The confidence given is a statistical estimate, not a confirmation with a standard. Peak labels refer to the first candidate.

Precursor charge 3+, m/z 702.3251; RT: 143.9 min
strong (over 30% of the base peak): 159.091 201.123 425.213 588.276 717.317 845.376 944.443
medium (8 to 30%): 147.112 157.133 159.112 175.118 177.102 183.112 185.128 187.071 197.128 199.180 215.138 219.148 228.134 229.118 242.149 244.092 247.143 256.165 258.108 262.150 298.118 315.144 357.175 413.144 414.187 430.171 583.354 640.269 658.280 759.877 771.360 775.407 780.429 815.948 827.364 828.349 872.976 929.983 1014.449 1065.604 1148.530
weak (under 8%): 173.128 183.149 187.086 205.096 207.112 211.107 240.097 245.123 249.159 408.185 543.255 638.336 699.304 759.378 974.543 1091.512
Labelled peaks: 159.091 [imm. W] | 175.118 [y1] | 177.102 [internal GF-CO] | 187.071 [internal GE] | 201.123 [a2] | 205.096 [internal GF] | 211.107 [b2-H2O] | 219.148 [internal FV-CO] | 228.134 [internal VQ] | 229.118 [b2] | 240.097 [internal QE-H2O] | 244.092 [internal QD] | 245.123 [y2-NH3] | 247.143 [internal FV] | 258.108 [internal QE] | 262.150 [y2] | 315.144 [internal WQ] | 357.175 [internal QDL] | 408.185 [y3-NH3] | 414.187 [y6-H2O++] | 425.213 [y3] | 430.171 [internal WQD] | 543.255 [b4] | 588.276 [y4] | 640.269 [b5-H2O] | 658.280 [b5] | 699.304 [y5-H2O] | 717.317 [y5] | 771.360 [b6] | 827.364 [y6-H2O] | 828.349 [y6-NH3] | 845.376 [y6] | 944.443 [y7] | 1014.449 [b9] | 1091.512 [y8] | 1148.530 [y9]
Best match: EVWQDLGEGFVQEYYSR
ID confidence: very strong, 99%
Modified residues: none
Calculated mass: 2103.9538 Da
Error: -0.1 ppm
Taxon: Sparus aurata
Observed mass: 2103.953 Da
Residues the ladder does not order: E1-V2, W3-Q4, G7-E8

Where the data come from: Taxonomy: Sparus aurata. Sample conditions: material: skin mucus; treatment: hypoxia. enzyme=trypsin. These spectra were measured on Q Exactive.